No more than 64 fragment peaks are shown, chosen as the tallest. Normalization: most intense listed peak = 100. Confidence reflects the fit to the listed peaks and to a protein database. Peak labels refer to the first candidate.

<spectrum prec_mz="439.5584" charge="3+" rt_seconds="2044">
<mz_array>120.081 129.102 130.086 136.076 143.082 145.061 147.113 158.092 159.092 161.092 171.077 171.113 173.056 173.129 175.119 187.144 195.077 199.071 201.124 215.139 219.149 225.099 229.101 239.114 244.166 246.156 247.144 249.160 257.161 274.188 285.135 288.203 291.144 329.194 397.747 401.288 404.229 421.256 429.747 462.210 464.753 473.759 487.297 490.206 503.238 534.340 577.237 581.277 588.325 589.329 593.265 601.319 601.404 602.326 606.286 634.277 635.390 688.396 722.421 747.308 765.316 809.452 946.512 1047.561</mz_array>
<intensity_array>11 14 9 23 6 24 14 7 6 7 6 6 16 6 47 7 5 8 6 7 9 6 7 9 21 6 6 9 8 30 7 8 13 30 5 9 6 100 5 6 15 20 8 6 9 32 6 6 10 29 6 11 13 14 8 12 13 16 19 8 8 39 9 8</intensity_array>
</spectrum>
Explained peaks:
120.081,immonium F
145.061,a2
158.092,y1-NH3
173.056,b2
175.119,y1
187.144,internal-TL-CO
215.139,internal-TL
219.149,internal-FV-CO
225.099,internal-HS
239.114,internal-TH
247.144,internal-FV
257.161,y2-NH3
274.188,y2
404.229,y3-NH3
421.256,y3
464.753,y8-H2O++
473.759,y8++
490.206,b5-H2O
534.340,y4
577.237,b6-H2O
601.319,y11++
635.390,y5
722.421,y6
765.316,b8-H2O
809.452,y7
946.512,y8
1047.561,y9
First choice: N[Deamidated]GPTHSSTLFVR, 0.99
Formula: C57H89N17O19 | Monoisotopic mass: 1315.6521 Da | Precursor error: +1.0 ppm | Matched intensity: 56% | Backbone bonds with an ion: 11 of 11 | Protein's organism: Homo sapiens | Neutral mass: 1315.653 Da | Residues whose order the peaks leave open: none

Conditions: Sample from Homo sapiens. Precursor fragmentation: HCD.